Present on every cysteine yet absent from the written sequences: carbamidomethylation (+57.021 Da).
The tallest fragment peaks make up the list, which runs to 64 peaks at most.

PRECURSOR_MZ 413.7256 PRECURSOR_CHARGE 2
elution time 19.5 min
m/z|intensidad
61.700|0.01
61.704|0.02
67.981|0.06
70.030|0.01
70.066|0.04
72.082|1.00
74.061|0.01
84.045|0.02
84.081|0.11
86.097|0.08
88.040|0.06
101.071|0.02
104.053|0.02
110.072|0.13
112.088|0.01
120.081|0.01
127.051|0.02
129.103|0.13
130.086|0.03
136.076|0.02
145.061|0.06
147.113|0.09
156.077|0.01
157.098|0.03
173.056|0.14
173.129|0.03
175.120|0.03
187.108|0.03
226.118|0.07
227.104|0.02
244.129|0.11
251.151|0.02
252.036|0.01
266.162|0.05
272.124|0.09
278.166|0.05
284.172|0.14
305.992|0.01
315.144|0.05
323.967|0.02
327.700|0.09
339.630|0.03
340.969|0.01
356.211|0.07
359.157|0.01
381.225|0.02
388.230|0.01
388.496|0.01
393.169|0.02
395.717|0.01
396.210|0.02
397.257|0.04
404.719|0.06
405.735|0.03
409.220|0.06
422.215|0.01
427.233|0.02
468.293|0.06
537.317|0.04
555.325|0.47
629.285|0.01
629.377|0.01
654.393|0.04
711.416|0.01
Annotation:
  147.11 y1+ +K
  284.17 y2+ +H
  397.26 y3+ +I
  468.29 y4+ +A
  555.33 y5+ +S
  278.17 y5++
  654.39 y6+ +V
  327.70 y6++
  711.42 y7+ +G
  356.21 y7++
  173.06 b2+ +DG
  272.12 b3+ +V
  359.16 b4+ +S
  129.10 y1-H2O+
  130.09 y1-NH3+
  266.16 y2-H2O+
  537.32 y5-H2O+
  88.04 a1+
  145.06 a2+
  244.13 a3+
  404.72 prec-H2O++
  157.10 internal GV
  187.11 internal VS
  251.15 internal IH
  409.22 internal SAIH
  72.08 imm(V)
  84.08 imm(K-NH3)
  86.10 imm(L/I)
  110.07 imm(H)
Candidate: DGVSAIHK (confidence 99%)
Modifications: none
Molecular formula: C35H59N11O12
Mass error: +2.6 ppm
Bond coverage: 7 of 7
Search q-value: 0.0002
Order taken from the database: none

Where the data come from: The study covers Caenorhabditis briggsae and Pristionchus pacificus. Sample conditions: material: whole animals (gravid adults); genotype: wild type; treatment: IgG control (rabbit IgG); time: adult; extract: immunoprecipitation. Protease: trypsin. Instrument = Q Exactive Plus; fragmentation = HCD.